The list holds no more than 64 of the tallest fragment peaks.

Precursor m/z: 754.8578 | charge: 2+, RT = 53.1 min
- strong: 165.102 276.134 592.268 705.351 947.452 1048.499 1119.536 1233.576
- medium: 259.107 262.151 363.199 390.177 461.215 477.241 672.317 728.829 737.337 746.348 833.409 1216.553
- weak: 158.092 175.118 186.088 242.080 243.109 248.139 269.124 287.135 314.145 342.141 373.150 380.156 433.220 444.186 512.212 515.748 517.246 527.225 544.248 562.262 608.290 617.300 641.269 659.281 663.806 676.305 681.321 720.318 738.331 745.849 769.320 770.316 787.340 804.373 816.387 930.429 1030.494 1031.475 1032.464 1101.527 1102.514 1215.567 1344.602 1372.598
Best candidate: FQNATNQLDNTSR
Match probability: 99%
Modifications: none; Molecular formula: C61H97N21O24; Calculated mass: 1507.7015 Da; Share of listed intensity explained: 86%; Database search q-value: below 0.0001
Fragment matches: 1233.576 [y11]; 1048.499 [y9]; 276.134 [b2]; 947.452 [y8]; 705.351 [y6]; 592.268 [y5]; 1119.536 [y10]; 477.241 [y4]; 833.409 [y7]; 259.107 [b2-NH3]; 390.177 [b3]; 1216.553 [y11-NH3]; 461.215 [b4]; 746.348 [precursor-NH3^2]; 262.151 [y2]; 363.199 [y3]; 672.317 [y12-H2O^2]; 243.109 [internal QN]; 1031.475 [y9-NH3]; 1215.567 [y11-H2O]; 930.429 [y8-NH3]; 373.150 [b3-NH3]; 175.118 [y1]; 816.387 [y7-NH3]; 1102.514 [y10-NH3]; 787.340 [b7-NH3]; 186.088 [internal NA]; 608.290 [y11-H2O^2]; 433.220 [a4]; 659.281 [b6-NH3]; 444.186 [b4-NH3]; 158.092 [y1-NH3]; 314.145 [internal QNA]; 745.849 [precursor-H2O^2]; 287.135 [internal NAT]; 1032.464 [b9]; 562.262 [b5]; 676.305 [b6]; 269.124 [internal NAT-H2O]; 1030.494 [y9-H2O]; 544.248 [b5-H2O]; 1344.602 [y12-NH3]; 248.139 [a2]; 1101.527 [y10-H2O]; 617.300 [y11^2]; 681.321 [y12^2]; 515.748 [y9-H2O^2]

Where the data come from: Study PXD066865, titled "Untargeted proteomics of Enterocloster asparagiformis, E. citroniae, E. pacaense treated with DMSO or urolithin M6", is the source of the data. Cleaved with trypsin. The instrument used was Orbitrap Fusion.